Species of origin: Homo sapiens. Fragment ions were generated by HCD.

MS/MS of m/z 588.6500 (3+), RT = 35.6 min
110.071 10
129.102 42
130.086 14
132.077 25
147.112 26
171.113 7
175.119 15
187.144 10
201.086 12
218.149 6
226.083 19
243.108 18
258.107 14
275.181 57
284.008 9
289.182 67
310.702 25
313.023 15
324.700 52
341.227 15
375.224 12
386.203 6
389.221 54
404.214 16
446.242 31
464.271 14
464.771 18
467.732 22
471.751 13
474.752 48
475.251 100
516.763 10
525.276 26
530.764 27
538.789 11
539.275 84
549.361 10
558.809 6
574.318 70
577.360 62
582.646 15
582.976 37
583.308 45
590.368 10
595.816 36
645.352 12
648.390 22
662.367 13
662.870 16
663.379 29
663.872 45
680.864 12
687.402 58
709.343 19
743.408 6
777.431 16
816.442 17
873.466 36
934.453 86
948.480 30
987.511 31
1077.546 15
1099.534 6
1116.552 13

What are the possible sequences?
IARVHAENGELVAEGAK
Probability: 99%

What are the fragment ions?
immonium H 110.071, y1-H2O 129.102, y1-NH3 130.086, y1 147.112, internal-VA 171.113, internal-AE 201.086, y2 218.149, internal-AEG 258.107, b5 2+ 289.182, b6 2+ 324.700, b3 341.227, y4-H2O 386.203, b7 2+ 389.221, y4 404.214, b8 2+ 446.242, internal-ARVH 464.271, b9 2+ 474.752, y5 475.251, b10-NH3 2+ 530.764, b10 2+ 539.275, a5 549.361, y6 574.318, b5 577.360, precursor-H2O 3+ 582.646, precursor-NH3 3+ 582.976, precursor-NH3 3+ iso1 583.308, b11 2+ 595.816, b12 2+ 645.352, b6 648.390, b13 2+ 680.864, y7 687.402, b7 777.431, y8 816.442, y9 873.466, y10 987.511, b10 1077.546, y11-NH3 1099.534, y11 1116.552